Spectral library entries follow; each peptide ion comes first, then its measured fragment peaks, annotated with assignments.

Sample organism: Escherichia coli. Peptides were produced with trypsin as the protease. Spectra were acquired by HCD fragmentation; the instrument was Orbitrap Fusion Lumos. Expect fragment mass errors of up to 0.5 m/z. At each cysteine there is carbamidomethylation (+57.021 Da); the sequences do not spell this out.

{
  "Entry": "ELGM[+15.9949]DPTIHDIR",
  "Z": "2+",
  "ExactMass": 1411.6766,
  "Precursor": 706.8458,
  "data": {"120.11": 9, "129.14": 17, "130.14": 7, "136.15": 8, "147.13": 9, "171.24": 9, "172.15": 7, "173.19": 12, "175.14": [23, "y1"], "185.17": 8, "197.22": 10, "199.18": 11, "201.18": 7, "205.18": 11, "212.12": 7, "213.08": 6, "215.15": [31, "a2"], "216.26": 6, "221.14": 6, "225.26": [15, "b2-H2O"], "226.20": 10, "235.14": 7, "243.18": [6, "b2"], "244.12": 10, "254.14": 8, "256.18": 14, "259.10": 6, "260.16": 6, "261.22": 6, "263.09": 6, "276.13": 8, "277.13": 6, "282.13": [7, "b3-H2O"], "284.20": 6, "288.24": [100, "y2"], "289.25": 16, "296.22": 6, "300.17": [10, "b3"], "302.14": 6, "317.27": 11, "318.23": 13, "319.28": 7, "320.11": 18, "323.12": 7, "337.28": 8, "340.20": 10, "341.19": 7, "350.19": 6, "357.19": 6, "358.19": 17, "362.25": 6, "378.19": 6, "388.21": 7, "389.27": 10, "390.20": 8, "403.26": [13, "y3"], "418.11": 7, "419.26": 7, "426.35": [30, "y7^2"], "429.31": [8, "b4-H2O"], "447.22": [8, "b4"], "461.17": 8, "480.17": 11, "483.39": 6, "484.21": 6, "493.26": 11, "523.25": [6, "y4-NH3"], "536.33": 13, "540.32": [31, "y4"], "541.29": [8, "y4 13C"], "544.19": [7, "b5-H2O"], "546.28": 6, "564.24": 15, "585.96": [6, "y10^2"], "607.32": 6, "630.30": 6, "642.19": 6, "653.34": [11, "y5"], "654.36": [6, "y5 13C"], "674.61": 19, "675.52": 6, "688.29": 6, "689.29": 9, "690.29": 9, "727.22": 15, "728.32": 7, "754.40": [11, "y6"], "805.39": 8, "851.48": [86, "y7"], "852.43": [41, "y7 13C"], "899.62": 6, "928.50": 9, "966.47": [17, "y8"], "967.49": 15, "968.47": 10, "985.35": 22, "986.39": 12, "1106.58": 13, "1107.43": 7, "1298.55": 9}
}
Probability: 99%

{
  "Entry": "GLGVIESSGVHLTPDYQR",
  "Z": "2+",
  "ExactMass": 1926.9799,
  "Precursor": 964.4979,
  "data": {"110.23": 11, "129.21": 54, "130.20": 14, "136.17": [12, "immonium Y"], "147.15": 23, "169.24": 19, "171.18": [17, "b2"], "175.22": [32, "y1"], "185.21": 22, "199.23": 11, "201.26": 21, "203.20": 15, "213.19": 21, "215.20": 14, "218.25": 11, "225.20": 13, "226.27": 17, "228.23": [47, "b3"], "229.21": 21, "231.23": 65, "242.24": 13, "244.20": 26, "260.28": 34, "263.15": 11, "268.19": 18, "270.24": 14, "272.24": 12, "299.28": 44, "300.27": 12, "312.23": 17, "327.24": [27, "b4"], "328.27": 19, "330.21": 14, "341.20": 14, "343.27": 11, "357.23": 14, "362.22": 29, "373.32": 53, "374.24": 17, "378.20": 15, "392.20": 15, "427.27": 15, "429.24": 11, "438.30": 11, "440.25": [12, "b5"], "441.25": 11, "445.26": 22, "446.24": 12, "456.24": 16, "466.23": [54, "y3"], "467.23": [16, "y3 13C"], "470.32": 12, "472.39": 31, "475.24": 35, "487.29": 35, "491.23": 12, "493.24": 100, "494.26": 19, "546.27": 12, "547.30": 12, "555.38": 21, "558.31": 11, "561.23": 11, "564.31": 49, "574.24": 43, "575.25": 21, "581.38": [11, "y4"], "587.36": 12, "592.28": 69, "593.28": 17, "606.32": 15, "660.29": [13, "y5-H2O"], "678.32": [41, "y5"], "679.31": [14, "y5 13C"], "687.37": 20, "705.34": 24, "734.43": 17, "735.41": 15, "736.40": 13, "774.45": 11, "779.38": [29, "y6"], "780.37": [12, "y6 13C"], "892.40": [25, "y7"], "893.44": [15, "y7 13C"], "1029.46": [40, "y8"], "1030.47": [19, "y8 13C"], "1079.49": 22, "1080.41": 15, "1185.56": [14, "y10"], "1186.55": [11, "y10 13C"], "1261.57": 15, "1262.57": 23, "1272.62": [11, "y11"], "1359.62": [20, "y12"], "1360.67": [13, "y12 13C"], "1374.70": 11, "1375.62": 12, "1376.57": 11, "1488.64": [14, "y13"], "1489.64": [15, "y13 13C"]}
}
Probability: 99%

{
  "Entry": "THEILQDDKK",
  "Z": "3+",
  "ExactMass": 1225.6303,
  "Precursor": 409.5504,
  "data": {"110.25": 14, "127.13": 15, "129.23": 89, "130.20": 20, "136.18": 60, "138.15": [9, "y2^2"], "147.24": [19, "y1"], "155.13": 13, "166.11": 6, "167.15": 11, "172.07": 15, "175.22": 26, "181.14": 13, "183.23": 10, "193.13": 14, "195.23": 19, "197.16": 14, "199.27": 10, "200.27": 6, "208.14": 7, "209.16": 14, "211.17": [6, "a2"], "215.22": 11, "221.20": 8, "222.21": 9, "225.16": 25, "226.17": 22, "227.24": 19, "229.07": 9, "239.19": [52, "b2"], "240.16": 29, "241.16": 5, "244.20": 12, "257.22": [6, "y2-H2O"], "258.20": [8, "y2-NH3"], "262.16": 5, "266.22": 5, "267.17": 9, "271.12": 8, "275.25": [24, "y2"], "276.25": 6, "285.30": 5, "290.21": 17, "294.20": 5, "296.19": 6, "303.24": 5, "308.43": 12, "312.25": 6, "322.44": 5, "323.20": 6, "341.21": 8, "350.14": [8, "b3-H2O"], "353.24": 14, "354.37": 6, "357.28": 5, "359.22": 5, "362.27": 10, "368.14": [100, "b3"], "369.09": [23, "b3 13C"], "371.34": 25, "372.22": 7, "373.26": 5, "380.23": 9, "385.18": 6, "388.39": 6, "390.27": [12, "y3"], "391.20": 7, "392.16": 5, "400.24": 5, "401.26": 5, "414.65": 25, "415.31": 16, "416.29": 5, "426.25": 10, "433.15": 5, "453.27": [12, "a4"], "470.22": 5, "471.34": 12, "472.17": 5, "476.20": 34, "477.24": 10, "481.23": [38, "b4"], "482.30": [11, "b4 13C"], "487.25": [7, "y4-H2O"], "488.22": [9, "y4-NH3"], "505.24": [16, "y4"], "506.22": [5, "y4 13C"], "543.28": 6, "590.29": 6, "591.31": 9, "594.30": [6, "b5"], "604.32": 34, "605.29": 11, "615.27": 6, "616.25": 27, "617.28": 6, "633.30": [6, "y5"], "718.37": 6, "828.37": 9, "829.35": 7}
}
Probability: 99%

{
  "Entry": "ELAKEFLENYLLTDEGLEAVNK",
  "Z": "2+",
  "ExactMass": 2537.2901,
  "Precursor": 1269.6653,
  "data": {"120.16": [19, "immonium F"], "129.12": [100, "y1-H2O"], "136.12": [54, "immonium Y"], "152.07": 33, "169.23": 23, "171.16": 23, "175.14": 34, "185.21": 18, "186.17": 20, "187.26": 18, "197.21": 28, "199.28": 17, "200.27": 42, "201.19": 23, "213.25": 25, "214.25": 15, "215.14": [42, "a2"], "226.18": 25, "227.22": 19, "230.24": 15, "240.18": 27, "243.19": [39, "b2"], "244.20": 28, "254.20": 28, "258.18": 19, "261.19": [50, "y2"], "268.22": 16, "272.21": 17, "283.22": 23, "284.17": 22, "288.21": 26, "299.22": 16, "300.21": 19, "301.32": 17, "312.12": 25, "313.18": 16, "314.20": [23, "b3"], "316.21": 21, "322.21": 20, "326.27": 20, "328.17": 16, "330.22": 20, "339.25": 21, "340.17": 18, "341.30": 21, "343.28": 15, "357.23": 16, "360.19": [23, "y3"], "370.26": 16, "371.30": 17, "372.16": 17, "373.25": 16, "391.20": 15, "401.31": 17, "413.23": [17, "y4-H2O"], "426.20": 18, "429.24": 22, "431.26": [31, "y4"], "440.23": 15, "441.25": 19, "442.21": [20, "b4"], "459.20": 16, "472.26": 16, "483.36": 16, "484.28": 16, "500.26": 16, "514.37": 17, "516.32": 18, "517.34": 16, "521.31": 17, "531.27": 15, "544.27": 17, "553.31": [37, "b5-H2O"], "554.34": 20, "555.28": 20, "556.32": 17, "560.30": [21, "y5"], "569.27": 19, "571.29": [30, "b5"], "572.29": 16, "581.34": 16, "585.39": 16, "588.30": 18, "592.31": 18, "595.29": 16, "605.26": 16, "615.28": 15, "616.20": 15, "629.26": 17, "668.37": 15, "700.29": [16, "b6-H2O"], "703.24": 15, "716.34": 16, "718.36": [19, "b6"], "730.46": [16, "y7"], "775.46": 29, "776.43": 21, "859.41": [16, "y8"], "1075.45": [19, "y10"], "1076.49": [15, "y10 13C"]}
}
Probability: 90%